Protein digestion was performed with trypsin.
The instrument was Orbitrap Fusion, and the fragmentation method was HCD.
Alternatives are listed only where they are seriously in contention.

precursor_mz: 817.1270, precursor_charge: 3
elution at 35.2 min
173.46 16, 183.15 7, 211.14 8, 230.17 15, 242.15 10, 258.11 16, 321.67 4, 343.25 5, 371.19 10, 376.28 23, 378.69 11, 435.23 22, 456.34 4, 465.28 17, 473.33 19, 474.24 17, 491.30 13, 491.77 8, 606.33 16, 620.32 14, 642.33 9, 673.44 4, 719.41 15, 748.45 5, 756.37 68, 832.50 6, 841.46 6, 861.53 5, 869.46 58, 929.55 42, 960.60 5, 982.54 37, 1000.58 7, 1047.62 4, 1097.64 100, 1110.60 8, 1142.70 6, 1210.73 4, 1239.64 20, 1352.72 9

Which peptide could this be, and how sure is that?
1. (+229.16)-EDPANILQELPAPLLDDK(+229.16) (near certain, 99%)

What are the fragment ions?
y1 376.28, y2 491.30, y3 606.33, y4 719.41, y5 832.50, y6 929.55, y6++ 465.28, y7 1000.58, y8 1097.64, y9 1210.73, b2 474.24, b4 642.33, b5 756.37, b6 869.46, b7 982.54, b8 1110.60, b9 1239.64, b10 1352.72, a6 841.46, LP-CO internal 183.15, LP internal 211.14, LQ internal 242.15, QE internal 258.11, LQE internal 371.19, intact tag 230.17
Likely also present: (+229.16)-LLYELVSIPK(+229.16)/2 at m/z 817.02, with b2 456.34, y2 473.33, y4 673.44, b4 748.45, b5 861.53, b6 960.60, b7 1047.62